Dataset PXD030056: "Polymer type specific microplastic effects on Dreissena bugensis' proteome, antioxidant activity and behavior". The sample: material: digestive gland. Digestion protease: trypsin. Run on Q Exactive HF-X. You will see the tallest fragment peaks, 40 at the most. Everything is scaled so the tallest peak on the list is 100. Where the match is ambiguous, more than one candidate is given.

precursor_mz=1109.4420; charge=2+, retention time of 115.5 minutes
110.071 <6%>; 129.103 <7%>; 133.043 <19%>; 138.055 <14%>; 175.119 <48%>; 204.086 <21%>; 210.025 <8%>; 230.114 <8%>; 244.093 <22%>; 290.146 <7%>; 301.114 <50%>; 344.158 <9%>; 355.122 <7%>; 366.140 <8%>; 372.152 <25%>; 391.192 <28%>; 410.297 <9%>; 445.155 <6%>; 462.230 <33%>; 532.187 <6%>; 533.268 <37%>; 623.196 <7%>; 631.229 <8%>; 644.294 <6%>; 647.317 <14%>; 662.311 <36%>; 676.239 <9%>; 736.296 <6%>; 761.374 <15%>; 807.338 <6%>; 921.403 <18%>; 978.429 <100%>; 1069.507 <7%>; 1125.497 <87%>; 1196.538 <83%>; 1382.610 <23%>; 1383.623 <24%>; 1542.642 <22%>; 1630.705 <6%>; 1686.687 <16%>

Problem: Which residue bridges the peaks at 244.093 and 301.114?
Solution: A difference of 57.021 is observed; it matches glycine (G), residue mass 57.021.

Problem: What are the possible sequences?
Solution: DQGAC(+57.02)GSC(+57.02)WAFGC(+57.02)VEAATDR [near certain]

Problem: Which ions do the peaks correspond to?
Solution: immonium C(cam) at 133.04; y1 at 175.12; b2 at 244.09; y2 at 290.15; b3 at 301.11; a4 at 344.16; b4-NH3 at 355.12; b4 at 372.15; y3 at 391.19; y4 at 462.23; b5 at 532.19; y5 at 533.27; y6-H2O at 644.29; y6 at 662.31; b7 at 676.24; y7 at 761.37; y8 at 921.40; y9 at 978.43; y10 at 1125.50; y11 at 1196.54; y12 at 1382.61; y12 isotope at 1383.62; y13 at 1542.64; y15 at 1686.69

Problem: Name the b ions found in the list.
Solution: b2, b3, b4, b5 and b7.

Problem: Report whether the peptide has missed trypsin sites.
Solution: None present.